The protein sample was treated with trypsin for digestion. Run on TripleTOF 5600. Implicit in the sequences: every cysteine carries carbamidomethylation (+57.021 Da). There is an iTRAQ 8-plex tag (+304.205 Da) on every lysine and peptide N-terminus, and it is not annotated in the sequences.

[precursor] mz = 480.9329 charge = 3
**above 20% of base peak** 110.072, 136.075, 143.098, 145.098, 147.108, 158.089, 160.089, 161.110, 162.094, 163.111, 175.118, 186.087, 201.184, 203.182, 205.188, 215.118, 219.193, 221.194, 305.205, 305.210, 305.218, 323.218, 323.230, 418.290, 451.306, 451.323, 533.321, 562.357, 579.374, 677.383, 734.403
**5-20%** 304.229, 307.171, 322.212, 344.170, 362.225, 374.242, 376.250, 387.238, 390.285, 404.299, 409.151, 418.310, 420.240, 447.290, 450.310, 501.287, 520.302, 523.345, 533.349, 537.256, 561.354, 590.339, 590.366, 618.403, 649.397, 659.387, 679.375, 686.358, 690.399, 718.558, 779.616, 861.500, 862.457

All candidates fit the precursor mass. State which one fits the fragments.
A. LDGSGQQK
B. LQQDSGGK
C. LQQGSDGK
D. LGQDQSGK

Select A (LDGSGQQK). Count the b and y ions that match: 8 for A, 2 for B, 2 for C and 3 for D.

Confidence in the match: firm, 99%
Annotation: 451.323 y1; 579.374 y2; 418.290 b1; 533.321 b2; 590.339 b3; 677.383 b4; 734.403 b5; 862.457 b6; 690.399 y3-NH3; 562.357 a3; 305.210 tag ion